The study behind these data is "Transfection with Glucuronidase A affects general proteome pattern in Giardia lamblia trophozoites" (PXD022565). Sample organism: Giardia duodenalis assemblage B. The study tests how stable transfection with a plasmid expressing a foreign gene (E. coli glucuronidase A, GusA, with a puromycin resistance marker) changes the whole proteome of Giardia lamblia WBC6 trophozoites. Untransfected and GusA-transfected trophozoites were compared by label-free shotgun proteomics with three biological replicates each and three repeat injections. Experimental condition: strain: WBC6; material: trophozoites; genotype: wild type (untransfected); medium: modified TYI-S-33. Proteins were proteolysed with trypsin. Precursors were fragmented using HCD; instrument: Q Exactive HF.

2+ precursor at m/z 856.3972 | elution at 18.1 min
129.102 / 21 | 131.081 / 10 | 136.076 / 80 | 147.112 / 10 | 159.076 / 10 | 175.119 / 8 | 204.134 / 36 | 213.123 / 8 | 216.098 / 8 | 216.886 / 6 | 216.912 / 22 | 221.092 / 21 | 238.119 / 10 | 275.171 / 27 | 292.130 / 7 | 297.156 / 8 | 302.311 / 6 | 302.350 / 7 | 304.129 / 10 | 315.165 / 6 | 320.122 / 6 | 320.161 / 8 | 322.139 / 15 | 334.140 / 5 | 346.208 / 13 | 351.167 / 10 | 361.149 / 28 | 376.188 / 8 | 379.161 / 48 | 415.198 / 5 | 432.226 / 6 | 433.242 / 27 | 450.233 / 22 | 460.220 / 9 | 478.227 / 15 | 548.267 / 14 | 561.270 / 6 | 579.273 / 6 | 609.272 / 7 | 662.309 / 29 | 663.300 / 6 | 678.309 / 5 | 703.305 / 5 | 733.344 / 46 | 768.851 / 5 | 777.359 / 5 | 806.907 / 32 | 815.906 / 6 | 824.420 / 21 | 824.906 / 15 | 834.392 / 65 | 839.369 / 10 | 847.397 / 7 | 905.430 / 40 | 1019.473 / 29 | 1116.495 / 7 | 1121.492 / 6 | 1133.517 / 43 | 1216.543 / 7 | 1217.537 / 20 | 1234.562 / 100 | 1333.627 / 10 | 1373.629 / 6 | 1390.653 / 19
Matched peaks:
1234.562	y13
136.076	Y immonium
834.392	y9
379.161	b4
733.344	y8
1133.517	y12
905.430	y10
204.134	y2
1019.473	y11
662.309	y7
361.149	b4-H2O
433.242	y5
275.171	y3
450.233	a5
221.092	int YG
129.102	y1-H2O
1217.537	y13-NH3
1390.653	y15
322.139	b3
478.227	b5
548.267	y6
346.208	y4
131.081	a2
351.167	a4
159.076	b2
1333.627	y14
304.129	b3-H2O
147.112	y1
460.220	b5-H2O
297.156	int VTN-H2O
320.161	int YGV
216.098	int TN
847.397	p-H2O²⁺
1116.495	y12-NH3
1216.543	y13-H2O
609.272	y13-NH3²⁺
292.130	int AYG
561.270	b6-H2O
1373.629	y15-NH3
579.273	b6
315.165	int VTN
768.851	y16-NH3²⁺
777.359	y16²⁺
Likeliest peptide: SAYGVTNNATANDSAAGK
How sure: 0.99
Alternative assignments: none in contention
Modifications: none
Elemental formula: C69H110N22O29
Calculated mass: 1710.7809 Da
Error: -0.6 ppm
Intensity explained: 82%
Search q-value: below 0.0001